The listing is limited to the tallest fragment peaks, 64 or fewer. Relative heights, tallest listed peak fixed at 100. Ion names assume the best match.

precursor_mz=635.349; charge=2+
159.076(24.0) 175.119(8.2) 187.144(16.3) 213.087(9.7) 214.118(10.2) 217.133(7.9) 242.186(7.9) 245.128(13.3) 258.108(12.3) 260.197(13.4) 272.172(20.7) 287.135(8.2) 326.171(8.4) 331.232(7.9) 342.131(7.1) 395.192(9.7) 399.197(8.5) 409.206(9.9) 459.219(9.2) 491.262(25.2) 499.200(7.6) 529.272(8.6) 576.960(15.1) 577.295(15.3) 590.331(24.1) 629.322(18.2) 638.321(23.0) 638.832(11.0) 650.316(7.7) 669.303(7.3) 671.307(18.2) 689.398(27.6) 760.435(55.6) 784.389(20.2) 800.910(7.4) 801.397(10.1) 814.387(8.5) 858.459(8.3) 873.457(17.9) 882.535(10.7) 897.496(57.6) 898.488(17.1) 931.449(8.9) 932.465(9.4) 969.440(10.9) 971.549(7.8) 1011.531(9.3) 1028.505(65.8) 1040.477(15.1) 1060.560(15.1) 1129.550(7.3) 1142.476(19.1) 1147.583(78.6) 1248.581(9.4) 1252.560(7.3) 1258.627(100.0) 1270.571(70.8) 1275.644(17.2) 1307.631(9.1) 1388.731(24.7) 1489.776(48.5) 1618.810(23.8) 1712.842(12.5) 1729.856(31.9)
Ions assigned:
mz,ion
671.307,y5
784.389,y6
931.449,y7
1028.505,y8
242.186,b2
Proposed sequence: LKPFIYEMTK
Confidence in the match: 90%
Could also be: none
Modified residues: none | Share of listed intensity explained: 10% | Protein match: Uncharacterized protein (g.18969, A0A1B6GAQ8) | Position in protein: 11-20
Likely also present: SAQETIQSYHAVVC(cam)ALK [z=3] - b2 159.076, y2 260.197, b3 287.135, y3 331.232, y4 491.262, y5 590.331, y6 689.398, y7 760.435, y8 897.496, y9 1060.560, y10 1147.583, y11 1275.644, y12 1388.731, y13 1489.776

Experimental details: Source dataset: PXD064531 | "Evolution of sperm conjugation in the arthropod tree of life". Enzyme used for proteolysis: trypsin. Tandem mass spectra were obtained on Orbitrap Fusion Lumos.